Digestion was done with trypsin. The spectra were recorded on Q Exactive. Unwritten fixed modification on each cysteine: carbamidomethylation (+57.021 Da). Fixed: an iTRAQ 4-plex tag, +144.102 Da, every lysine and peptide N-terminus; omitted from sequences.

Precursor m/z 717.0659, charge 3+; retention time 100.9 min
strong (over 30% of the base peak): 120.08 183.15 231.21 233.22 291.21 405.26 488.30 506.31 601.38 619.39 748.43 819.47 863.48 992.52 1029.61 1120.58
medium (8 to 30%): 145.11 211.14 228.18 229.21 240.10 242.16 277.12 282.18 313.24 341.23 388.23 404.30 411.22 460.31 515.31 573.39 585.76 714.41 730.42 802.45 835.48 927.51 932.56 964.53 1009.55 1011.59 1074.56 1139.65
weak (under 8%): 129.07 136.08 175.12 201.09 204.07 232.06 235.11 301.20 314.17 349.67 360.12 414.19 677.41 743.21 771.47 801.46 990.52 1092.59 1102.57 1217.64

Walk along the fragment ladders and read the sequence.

Precursor: m/z 717.0659; charge: 3+; neutral mass: 2148.176 Da.

y ladder as read from the C-terminus, with water plus a proton (19.018) as the base:
y1 291.21: +272.19 = K(+144.10)
y2 405.26: +114.05 = N
y3 506.31: +101.05 = T
y4 619.39: +113.08 = L/I
y5 748.43: +129.04 = E
y6 819.47: +71.04 = A
y7 932.56: +113.09 = L/I
y8 1029.61: +97.05 = P
The gap from the last y ion to the whole peptide (MH+) is 1119.57, which corresponds to an unresolved gap

Here is the b series, read from the N-terminus and starting from a proton (1.007):
b1 242.16: +241.15 = P with the terminal +144.10
b2 341.23: +99.07 = V
b3 488.30: +147.07 = F
b4 601.38: +113.08 = L/I
b6 863.48: +262.10 = possibly D + F, or M + M
b7 992.52: +129.04 = E
b8 1120.58: +128.06 = Q
b9 1217.64: +97.06 = P

Reading, N- to C-terminus: PVFL[262.10 Da]EQPLAELTNK (unresolved stretches are given as masses). L is written for L/I.

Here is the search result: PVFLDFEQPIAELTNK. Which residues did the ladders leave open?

- DF: calculated 262.095, observed 262.10
Total: 2148.171 Da calculated, 2148.176 Da from the precursor.

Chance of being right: 0.99
Peak labels: imm F = 120.08; intact tag = 145.11; internal-PI-CO = 183.15; internal-AE = 201.09; internal-PI = 211.14; b1+ = 242.16; internal-FE = 277.12; internal-PIA = 282.18; y1+ = 291.21; a2+ = 313.24; internal-IAE = 314.17; b2+ = 341.23; y2-NH3+ = 388.23; y2+ = 405.26; internal-PIAE = 411.22; a3+ = 460.31; b3+ = 488.30; y3+ = 506.31; y8++ = 515.31; a4+ = 573.39; b4+ = 601.38; y4+ = 619.39; y5-H2O+ = 730.42; y5+ = 748.43; y6-H2O+ = 801.46; y6-NH3+ = 802.45; y6+ = 819.47; a6+ = 835.48; b6+ = 863.48; y7+ = 932.56; a7+ = 964.53; b7+ = 992.52; y8-H2O+ = 1011.59; y8+ = 1029.61; a8+ = 1092.59; b8-H2O+ = 1102.57; b8+ = 1120.58; y9-H2O+ = 1139.65; b9+ = 1217.64